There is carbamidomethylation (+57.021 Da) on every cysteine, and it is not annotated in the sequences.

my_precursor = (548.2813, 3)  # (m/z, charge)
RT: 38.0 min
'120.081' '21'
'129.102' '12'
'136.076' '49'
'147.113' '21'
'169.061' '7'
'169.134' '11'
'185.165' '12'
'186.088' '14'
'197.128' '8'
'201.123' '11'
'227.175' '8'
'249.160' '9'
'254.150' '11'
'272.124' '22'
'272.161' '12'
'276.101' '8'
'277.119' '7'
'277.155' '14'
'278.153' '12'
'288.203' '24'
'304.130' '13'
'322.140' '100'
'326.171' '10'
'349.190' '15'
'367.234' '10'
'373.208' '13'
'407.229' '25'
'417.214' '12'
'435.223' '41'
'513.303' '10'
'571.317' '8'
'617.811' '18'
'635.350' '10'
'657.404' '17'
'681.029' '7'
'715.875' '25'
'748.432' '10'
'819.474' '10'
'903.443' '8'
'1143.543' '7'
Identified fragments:
129.102: y1-18
147.113: y1
169.061: b2-17
186.088: b2
373.208: y3
903.443: y8
Best hit: ANLNDLVSKAEDPEK
Match confidence: 90%
Chemical formula: C69H115N19O27
Share of listed intensity explained: 11%
Cleavages seen: 4 of 14
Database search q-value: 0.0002
From protein: Membrane-associated protein Vipp1 (vipp1, Q55707)
Protein positions: 13-27
Stretches of unproven order: A1-N2, L3-V7, S8-D12, P13-E14

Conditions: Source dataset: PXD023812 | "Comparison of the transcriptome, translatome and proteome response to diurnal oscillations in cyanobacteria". The sample comes from Synechocystis sp. PCC 6803 substr. GT-I. Conditions of this sample: strain: PCC 6803 substrain GT-I; material: cells; medium: BG-11; setting: turbidostat photobioreactor, artificial day-night light regime, 7% CO2. Digestion enzyme: trypsin. These are HCD spectra acquired on Q Exactive HF.